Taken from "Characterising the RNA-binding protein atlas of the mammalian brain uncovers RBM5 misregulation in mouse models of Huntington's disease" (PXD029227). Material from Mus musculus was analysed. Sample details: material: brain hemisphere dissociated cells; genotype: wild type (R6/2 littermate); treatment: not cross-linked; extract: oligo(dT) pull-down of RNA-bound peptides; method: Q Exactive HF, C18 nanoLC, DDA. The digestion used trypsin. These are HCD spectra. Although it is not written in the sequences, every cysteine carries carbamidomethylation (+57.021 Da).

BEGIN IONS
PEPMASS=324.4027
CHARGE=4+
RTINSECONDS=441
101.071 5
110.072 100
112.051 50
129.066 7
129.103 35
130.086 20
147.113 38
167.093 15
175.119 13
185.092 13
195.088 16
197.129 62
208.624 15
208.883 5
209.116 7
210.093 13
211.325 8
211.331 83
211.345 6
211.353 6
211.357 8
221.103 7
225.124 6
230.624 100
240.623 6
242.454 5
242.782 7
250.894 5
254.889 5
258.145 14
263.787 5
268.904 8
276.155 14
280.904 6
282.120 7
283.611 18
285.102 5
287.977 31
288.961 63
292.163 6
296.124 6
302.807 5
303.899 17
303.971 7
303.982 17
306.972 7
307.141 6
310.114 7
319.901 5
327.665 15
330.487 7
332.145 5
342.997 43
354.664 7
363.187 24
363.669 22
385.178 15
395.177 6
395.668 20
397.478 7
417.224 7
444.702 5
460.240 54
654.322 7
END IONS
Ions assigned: 101.07 (a1), 110.07 (immonium H), 129.10 (y1-H2O), 130.09 (y1-NH3), 147.11 (y1), 225.12 (b2-NH3), 230.62 (y4++), 258.15 (y2-H2O), 276.16 (y2), 302.81 (y8+++), 310.11 (HN[+0.9840]G internal), 319.90 (prec-H2O++++), 327.67 (y6++), 363.19 (y3), 385.18 (y7++), 444.70 (y8-H2O++), 460.24 (y4), 654.32 (y6)
Best hit: QLM[+15.9949]HN[+0.9840]GHPSEK
Certainty: 90%
Runners-up: QLMH[+15.9949]N[+0.9840]GHPSEK, probability 10%
These differ only in where the modification sits.
Modified residues: oxidation on M3 and deamidation on N5 | Precursor mass error: +3.5 ppm | Share of listed intensity explained: 40% | Cleavages seen: 7 of 10 | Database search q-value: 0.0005 | Protein match: Spectrin beta chain, non-erythrocytic 1 (Sptbn1, Q62261) | Position in protein: 914-924 | Protein's organism: Mus musculus